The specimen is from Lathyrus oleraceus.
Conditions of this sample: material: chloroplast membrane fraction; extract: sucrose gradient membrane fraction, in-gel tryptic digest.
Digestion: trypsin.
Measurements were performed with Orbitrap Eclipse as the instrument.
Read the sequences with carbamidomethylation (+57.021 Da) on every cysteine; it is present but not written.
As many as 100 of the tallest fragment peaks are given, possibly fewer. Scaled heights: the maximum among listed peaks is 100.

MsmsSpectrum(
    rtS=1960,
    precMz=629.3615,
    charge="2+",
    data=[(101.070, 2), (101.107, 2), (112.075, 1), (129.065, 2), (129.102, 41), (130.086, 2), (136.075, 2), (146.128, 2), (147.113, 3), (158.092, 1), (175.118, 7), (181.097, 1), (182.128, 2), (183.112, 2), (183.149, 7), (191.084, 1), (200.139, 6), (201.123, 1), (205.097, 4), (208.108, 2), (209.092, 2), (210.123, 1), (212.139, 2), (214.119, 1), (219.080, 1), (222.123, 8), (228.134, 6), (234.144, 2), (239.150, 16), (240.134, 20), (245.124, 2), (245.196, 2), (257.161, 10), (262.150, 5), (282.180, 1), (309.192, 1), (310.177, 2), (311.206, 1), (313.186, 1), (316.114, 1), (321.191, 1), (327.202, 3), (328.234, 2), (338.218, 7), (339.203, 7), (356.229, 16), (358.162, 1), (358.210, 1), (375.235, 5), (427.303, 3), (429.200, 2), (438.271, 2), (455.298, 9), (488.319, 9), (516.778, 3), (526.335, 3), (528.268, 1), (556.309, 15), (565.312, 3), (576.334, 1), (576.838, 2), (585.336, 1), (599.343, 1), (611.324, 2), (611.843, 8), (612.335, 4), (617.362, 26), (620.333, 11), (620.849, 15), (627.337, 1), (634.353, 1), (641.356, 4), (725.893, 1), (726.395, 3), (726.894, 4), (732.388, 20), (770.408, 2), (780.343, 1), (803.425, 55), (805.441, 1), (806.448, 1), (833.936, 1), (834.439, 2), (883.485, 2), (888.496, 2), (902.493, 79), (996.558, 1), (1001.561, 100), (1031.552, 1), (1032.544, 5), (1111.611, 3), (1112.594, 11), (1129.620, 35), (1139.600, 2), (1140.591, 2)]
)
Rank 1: KQVVADEIISR
Assignment confidence: 99%
Elemental formula: C54H96N16O18
Error: -0.3 ppm
Intensity explained: 76%
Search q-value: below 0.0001
Observed mass: 1256.708 Da
Stretches of unproven order: none
Fragment assignments: 1001.561 = y_9; 902.493 = y_8; 803.425 = y_7; 1129.620 = y_10; 617.362 = y_5; 240.134 = b_2-NH3; 732.388 = y_6; 239.150 = b_2-H2O; 356.229 = b_3; 620.849 = precursor-NH3²⁺; 556.309 = y_10-H2O²⁺; 1112.594 = y_10-NH3; 257.161 = b_2; 488.319 = y_4; 455.298 = b_4; 339.203 = b_3-NH3; 338.218 = b_3-H2O; 175.118 = y_1; 200.139 = int(QV-CO); 228.134 = int(QV); 375.235 = y_3; 262.150 = y_2; 641.356 = b_6; 1111.611 = y_10-H2O; 526.335 = b_5; 327.202 = int(QVV); 565.312 = y_10²⁺; 427.303 = a_4; 883.485 = b_8; 183.112 = int(IS-H2O); 101.070 = Q immonium; 328.234 = a_3; 245.124 = y_2-NH3; 438.271 = b_4-NH3; 101.107 = a_1; 770.408 = b_7; 429.200 = int(ADEI); 316.114 = int(ADE); 358.210 = y_3-NH3; 158.092 = y_1-NH3; 358.162 = int(DEI); 201.123 = int(IS)